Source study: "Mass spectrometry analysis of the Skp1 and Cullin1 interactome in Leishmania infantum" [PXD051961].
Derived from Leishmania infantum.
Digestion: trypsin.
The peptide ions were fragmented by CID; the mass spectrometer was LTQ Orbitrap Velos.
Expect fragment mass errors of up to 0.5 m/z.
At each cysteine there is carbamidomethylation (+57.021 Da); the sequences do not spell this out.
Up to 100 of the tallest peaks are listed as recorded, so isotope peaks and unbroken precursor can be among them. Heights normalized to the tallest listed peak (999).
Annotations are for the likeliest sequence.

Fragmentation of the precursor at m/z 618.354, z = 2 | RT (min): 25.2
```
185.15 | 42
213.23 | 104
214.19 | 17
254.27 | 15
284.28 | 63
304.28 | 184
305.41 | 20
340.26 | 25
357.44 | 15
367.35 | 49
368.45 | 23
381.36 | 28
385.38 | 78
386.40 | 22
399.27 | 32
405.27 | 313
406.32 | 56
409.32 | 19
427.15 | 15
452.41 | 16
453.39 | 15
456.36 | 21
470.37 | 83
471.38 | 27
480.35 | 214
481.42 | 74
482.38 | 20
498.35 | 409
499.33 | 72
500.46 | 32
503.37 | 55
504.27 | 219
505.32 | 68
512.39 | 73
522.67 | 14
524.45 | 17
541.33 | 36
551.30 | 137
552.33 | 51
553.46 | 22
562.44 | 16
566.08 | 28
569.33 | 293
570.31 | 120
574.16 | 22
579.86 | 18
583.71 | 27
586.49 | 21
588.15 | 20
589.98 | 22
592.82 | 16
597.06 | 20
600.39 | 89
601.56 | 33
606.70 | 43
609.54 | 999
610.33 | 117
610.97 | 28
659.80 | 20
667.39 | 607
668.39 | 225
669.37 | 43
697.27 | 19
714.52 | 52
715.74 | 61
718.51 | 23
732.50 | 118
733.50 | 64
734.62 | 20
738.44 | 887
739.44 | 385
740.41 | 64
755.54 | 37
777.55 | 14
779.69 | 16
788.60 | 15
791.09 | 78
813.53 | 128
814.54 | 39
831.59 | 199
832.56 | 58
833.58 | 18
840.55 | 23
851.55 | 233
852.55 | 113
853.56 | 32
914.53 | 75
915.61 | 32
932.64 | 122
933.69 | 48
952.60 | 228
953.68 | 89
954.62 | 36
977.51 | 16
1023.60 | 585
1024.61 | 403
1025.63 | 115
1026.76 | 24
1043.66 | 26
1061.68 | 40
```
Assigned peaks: 304.28 [y2 +ER], 405.27 [y3 +T], 504.27 [y4 +V], 667.39 [y5 +Y], 738.44 [y6 +A], 851.55 [y7 +L], 952.60 [y8 +T], 1023.60 [y9 +A], 213.23 [b2 +IV], 284.28 [b3 +A], 385.38 [b4 +T], 498.35 [b5 +L], 569.33 [b6 +A], 732.50 [b7 +Y], 831.59 [b8 +V], 932.64 [b9 +T], 1061.68 [b10 +E], 367.35 [b4-18], 480.35 [b5-18], 714.52 [b7-18], 813.53 [b8-18], 914.53 [b9-18], 1043.66 [b10-18], 185.15 [a2], 470.37 [a5], 609.54 [precursor-18(2+)], 386.40 [b4+i], 406.32 [y3+i], 481.42 [b5-18+i], 499.33 [b5+i], 505.32 [y4+i], 570.31 [b6+i], 668.39 [y5+i], 733.50 [b7+i], 739.44 [y6+i], 814.54 [b8-18+i], 832.56 [b8+i], 852.55 [y7+i], 915.61 [b9-18+i], 933.69 [b9+i], 953.68 [y8+i], 1024.61 [y9+i]
Rank 1: IVATLAYVTER
Probability correct: 99%
PTMs: none | Molecular formula: C56H94N14O17 | Intensity explained: 81% | Bonds covered: 9 of 10 | Protein: Cullin-like_protein-like_protein (LINF_240029100, A0A6L0XQK8) | Organism: Leishmania infantum | Observed mass: 1234.693 Da